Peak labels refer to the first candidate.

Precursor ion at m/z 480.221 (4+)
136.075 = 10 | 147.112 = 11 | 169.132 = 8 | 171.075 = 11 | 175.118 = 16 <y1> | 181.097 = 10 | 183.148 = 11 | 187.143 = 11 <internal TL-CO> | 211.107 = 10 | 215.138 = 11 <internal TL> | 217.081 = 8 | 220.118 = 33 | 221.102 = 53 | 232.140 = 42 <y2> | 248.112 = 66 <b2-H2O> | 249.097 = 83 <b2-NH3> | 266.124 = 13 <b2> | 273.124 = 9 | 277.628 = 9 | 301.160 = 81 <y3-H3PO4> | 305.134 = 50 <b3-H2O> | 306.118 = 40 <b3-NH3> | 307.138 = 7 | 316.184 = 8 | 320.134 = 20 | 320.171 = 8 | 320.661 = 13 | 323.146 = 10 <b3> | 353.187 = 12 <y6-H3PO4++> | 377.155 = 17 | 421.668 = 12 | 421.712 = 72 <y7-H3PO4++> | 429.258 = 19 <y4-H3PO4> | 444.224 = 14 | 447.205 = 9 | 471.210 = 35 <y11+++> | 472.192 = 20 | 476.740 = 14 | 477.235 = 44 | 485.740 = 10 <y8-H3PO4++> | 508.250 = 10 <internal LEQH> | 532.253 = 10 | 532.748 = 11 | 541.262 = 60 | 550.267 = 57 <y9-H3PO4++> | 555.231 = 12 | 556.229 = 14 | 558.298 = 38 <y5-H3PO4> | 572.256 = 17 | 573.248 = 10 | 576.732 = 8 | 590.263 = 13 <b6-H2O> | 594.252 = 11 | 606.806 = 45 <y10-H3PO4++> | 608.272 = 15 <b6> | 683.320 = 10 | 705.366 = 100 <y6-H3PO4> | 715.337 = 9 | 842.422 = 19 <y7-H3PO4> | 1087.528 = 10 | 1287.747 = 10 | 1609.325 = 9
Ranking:
1) QHGPSTLEQHFEKS(+79.97)GR - 0.99
PTMs: phosphorylation on S14
Intensity explained: 60%
Cleavages seen: 6 of 15
Order not shown by the fragments: Q1-H2, P4-S5, L7-S14

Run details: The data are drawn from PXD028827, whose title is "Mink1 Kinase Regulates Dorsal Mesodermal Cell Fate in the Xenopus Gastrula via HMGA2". Species sampled: Xenopus tropicalis. The sample: material: whole embryo lysate, soluble fraction; genotype: wild type; treatment: uninjected control; time: stage 11.5. What were the spectra measured on? LTQ Orbitrap Elite.